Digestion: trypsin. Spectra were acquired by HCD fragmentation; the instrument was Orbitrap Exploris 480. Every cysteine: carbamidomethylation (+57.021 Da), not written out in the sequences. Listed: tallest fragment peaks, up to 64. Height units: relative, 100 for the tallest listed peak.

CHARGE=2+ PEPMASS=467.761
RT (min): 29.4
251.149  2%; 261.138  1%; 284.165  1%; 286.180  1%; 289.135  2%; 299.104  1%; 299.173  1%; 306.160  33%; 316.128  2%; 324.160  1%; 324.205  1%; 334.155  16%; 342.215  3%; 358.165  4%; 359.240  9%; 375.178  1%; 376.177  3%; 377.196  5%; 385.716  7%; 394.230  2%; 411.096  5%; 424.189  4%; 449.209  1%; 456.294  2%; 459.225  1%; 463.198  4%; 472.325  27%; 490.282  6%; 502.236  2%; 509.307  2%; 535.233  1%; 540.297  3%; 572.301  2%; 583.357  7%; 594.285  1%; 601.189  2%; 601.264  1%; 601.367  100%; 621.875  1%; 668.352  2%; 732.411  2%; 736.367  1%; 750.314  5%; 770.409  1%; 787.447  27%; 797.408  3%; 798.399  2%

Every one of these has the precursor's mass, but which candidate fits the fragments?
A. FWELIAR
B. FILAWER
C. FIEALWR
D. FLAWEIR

(A)
Totals of matched b and y ions: 7 for A, 2 for B, 2 for C and 2 for D.

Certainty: 0.95
Fragment assignments:
306.160: a2
316.128: int. WE
334.155: b2
342.215: y3-17
359.240: y3
385.716: y6-17^2
394.230: y6^2
463.198: b3
472.325: y4
583.357: y5-18
601.367: y5
787.447: y6